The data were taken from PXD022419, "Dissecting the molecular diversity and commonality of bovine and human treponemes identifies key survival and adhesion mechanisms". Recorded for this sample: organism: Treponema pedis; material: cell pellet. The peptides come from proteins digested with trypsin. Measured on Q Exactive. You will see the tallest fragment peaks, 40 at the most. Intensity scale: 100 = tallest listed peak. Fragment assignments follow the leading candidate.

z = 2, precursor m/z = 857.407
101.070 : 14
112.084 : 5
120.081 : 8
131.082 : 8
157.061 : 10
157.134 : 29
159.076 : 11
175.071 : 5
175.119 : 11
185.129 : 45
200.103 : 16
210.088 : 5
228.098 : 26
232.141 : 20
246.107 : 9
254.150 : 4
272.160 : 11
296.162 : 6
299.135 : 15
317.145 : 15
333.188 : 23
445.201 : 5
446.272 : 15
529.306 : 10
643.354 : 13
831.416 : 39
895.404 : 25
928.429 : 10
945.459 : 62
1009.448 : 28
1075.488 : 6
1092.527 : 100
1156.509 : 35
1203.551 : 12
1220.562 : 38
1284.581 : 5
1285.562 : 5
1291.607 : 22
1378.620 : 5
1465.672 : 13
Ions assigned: y1 +R at 175.119; y2 +G at 232.141; y3 +T at 333.188; y4 +L at 446.272; y8 at 895.404; y9 +N at 1009.448; y11 +QF at 1284.581; b2 +IA at 185.129; b3 +S at 272.160; y8-CH4SO at 831.416; y9-CH4SO at 945.459; y10-CH4SO at 1092.527; b3-H2O at 254.150; a2 at 157.134; int(ASS-H2O) at 228.098; int(ASS) at 246.107; int(ASSA) at 317.145; imm Q at 101.070; imm F at 120.081
Candidates, best first: {"IASSAQFNGM(+15.99)NMLTGR": "weak, 60%", "IASSAQFNGMNM(+15.99)LTGR": "very weak, 35%"}
Measured neutral mass: 1712.799 Da